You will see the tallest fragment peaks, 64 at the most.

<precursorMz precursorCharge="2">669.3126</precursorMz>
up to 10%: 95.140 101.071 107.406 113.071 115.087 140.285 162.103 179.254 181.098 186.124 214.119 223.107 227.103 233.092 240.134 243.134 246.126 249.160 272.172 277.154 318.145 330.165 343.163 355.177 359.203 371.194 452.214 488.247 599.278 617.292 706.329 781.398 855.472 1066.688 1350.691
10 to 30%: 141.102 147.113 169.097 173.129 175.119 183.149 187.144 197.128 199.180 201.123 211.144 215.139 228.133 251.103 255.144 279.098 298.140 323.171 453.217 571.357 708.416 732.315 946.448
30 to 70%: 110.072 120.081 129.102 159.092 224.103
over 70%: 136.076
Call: YDITIDEESPR (very high)
PTMs: none
Formula: C57H88N14O23
Calculated mass: 1336.6147 Da
Precursor error: -3.0 ppm
Share of listed intensity explained: 26%
Bonds covered: 8 of 10
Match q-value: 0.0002
Protein: Hexokinase-2 (HXK2, P04807)
Organism: Saccharomyces cerevisiae
Fragment ions: 175.119 (y1), 272.172 (y2), 359.203 (y3), 488.247 (y4), 617.292 (y5), 732.315 (y6), 946.448 (y8), 279.098 (b2), 255.144 (y2-17), 599.278 (y5-18), 251.103 (a2), 330.165 (internal-DIT), 136.076 (imm(Y))

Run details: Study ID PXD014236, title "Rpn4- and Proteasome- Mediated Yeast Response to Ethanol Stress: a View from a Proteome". Organism: Saccharomyces cerevisiae. Conditions of this sample: medium: YPD. Digestion was done with trypsin. The instrument was Q Exactive HF.